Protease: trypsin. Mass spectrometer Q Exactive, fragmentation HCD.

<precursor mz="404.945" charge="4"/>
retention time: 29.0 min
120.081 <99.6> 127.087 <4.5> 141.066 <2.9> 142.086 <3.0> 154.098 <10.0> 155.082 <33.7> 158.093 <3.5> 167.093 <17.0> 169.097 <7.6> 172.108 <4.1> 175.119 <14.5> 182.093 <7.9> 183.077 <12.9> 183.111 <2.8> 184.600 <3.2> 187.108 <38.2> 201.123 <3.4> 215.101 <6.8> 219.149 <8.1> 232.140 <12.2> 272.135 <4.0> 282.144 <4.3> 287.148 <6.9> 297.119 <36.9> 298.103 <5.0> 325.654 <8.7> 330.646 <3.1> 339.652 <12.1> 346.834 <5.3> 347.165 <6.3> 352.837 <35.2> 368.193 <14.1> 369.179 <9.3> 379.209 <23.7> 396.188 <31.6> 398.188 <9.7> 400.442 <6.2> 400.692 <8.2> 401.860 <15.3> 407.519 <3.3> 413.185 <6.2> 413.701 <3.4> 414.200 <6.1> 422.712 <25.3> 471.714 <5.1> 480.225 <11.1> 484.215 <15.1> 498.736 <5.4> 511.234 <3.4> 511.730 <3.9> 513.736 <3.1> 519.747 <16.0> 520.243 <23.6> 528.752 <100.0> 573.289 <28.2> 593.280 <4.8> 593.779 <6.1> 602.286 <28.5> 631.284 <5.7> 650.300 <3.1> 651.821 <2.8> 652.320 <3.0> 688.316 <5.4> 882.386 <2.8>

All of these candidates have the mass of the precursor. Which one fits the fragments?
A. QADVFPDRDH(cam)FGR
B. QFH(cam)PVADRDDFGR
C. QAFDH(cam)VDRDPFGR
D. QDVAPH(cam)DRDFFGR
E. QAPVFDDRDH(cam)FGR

Choice A, QADVFPDRDH(cam)FGR.

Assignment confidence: 90%
Peak identities:
120.081,immonium F
158.093,y1-NH3
172.108,a2
175.119,y1
182.093,b2-H2O
183.077,b2-NH3
187.108,internal DV-CO
215.101,internal DV
232.140,y2
272.135,internal DR
282.144,y6^3
287.148,y4^2
297.119,b3-H2O
298.103,b3-NH3
352.837,y8^3
379.209,y3
396.188,b4-H2O
400.442,p-H2O^4
400.692,p-NH3^4
401.860,y9^3
414.200,b4
422.712,y6^2
471.714,y7-NH3^2
480.225,y7^2
484.215,internal PDRD
513.736,b9-H2O^2
519.747,y8-H2O^2
520.243,y8-NH3^2
528.752,y8^2
573.289,y4
593.280,y9-H2O^2
593.779,y9-NH3^2
602.286,y9^2
651.821,y10^2
652.320,y10^2 13C
688.316,y5